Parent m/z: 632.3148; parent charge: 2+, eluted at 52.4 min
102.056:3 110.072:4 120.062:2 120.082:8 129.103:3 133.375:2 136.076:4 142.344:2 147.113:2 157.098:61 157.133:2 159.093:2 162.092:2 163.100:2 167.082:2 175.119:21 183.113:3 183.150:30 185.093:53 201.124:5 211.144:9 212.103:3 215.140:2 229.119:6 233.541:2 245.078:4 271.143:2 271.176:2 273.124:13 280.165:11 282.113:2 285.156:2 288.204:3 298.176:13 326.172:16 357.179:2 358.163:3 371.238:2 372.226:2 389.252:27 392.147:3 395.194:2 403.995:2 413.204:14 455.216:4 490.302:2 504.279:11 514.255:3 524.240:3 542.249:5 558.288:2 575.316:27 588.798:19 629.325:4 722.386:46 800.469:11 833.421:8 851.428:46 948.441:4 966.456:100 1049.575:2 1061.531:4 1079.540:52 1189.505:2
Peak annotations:
- imm. E, 102.056
- imm. F, 120.082
- a2, 157.098
- b2-H2O, 167.082
- y1, 175.119
- internal PL-CO, 183.150
- b2, 185.093
- internal LD-CO, 201.124
- internal PL, 211.144
- internal TL, 215.140
- internal LD, 229.119
- internal DE, 245.078
- y2-NH3, 271.176
- b3-H2O, 280.165
- y2, 288.204
- b3, 298.176
- internal PLD, 326.172
- internal LDE, 358.163
- y3-H2O, 371.238
- y3-NH3, 372.226
- y3, 389.252
- internal DEF, 392.147
- b4-H2O, 395.194
- b4, 413.204
- internal PLDE, 455.216
- y4, 504.279
- a5, 514.255
- b5-H2O, 524.240
- b5, 542.249
- y5-NH3, 558.288
- y5, 575.316
- y10^2, 588.798
- y6, 722.386
- y7-H2O, 833.421
- y7, 851.428
- y8-H2O, 948.441
- y8, 966.456
- y9-H2O, 1061.531
- y9, 1079.540
Possible peptides:
#1 SPLDEFADTLR, 0.99
Calculated monoisotopic mass: 1262.6143 Da
Intensity explained: 89%
Backbone bonds with an ion: 10 of 10
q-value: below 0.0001
Protein: Small ribosomal subunit protein uS5 (FUG_LOCUS289739, A0A2H3FY04)
Organism: Gibberella zeae
Order not shown by the fragments: none

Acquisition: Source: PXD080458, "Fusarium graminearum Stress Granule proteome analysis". Species sampled: Fusarium graminearum. Conditions of this sample: extract: stress granule-enriched fraction. Digestion enzyme: trypsin. Acquisition instrument: Q Exactive.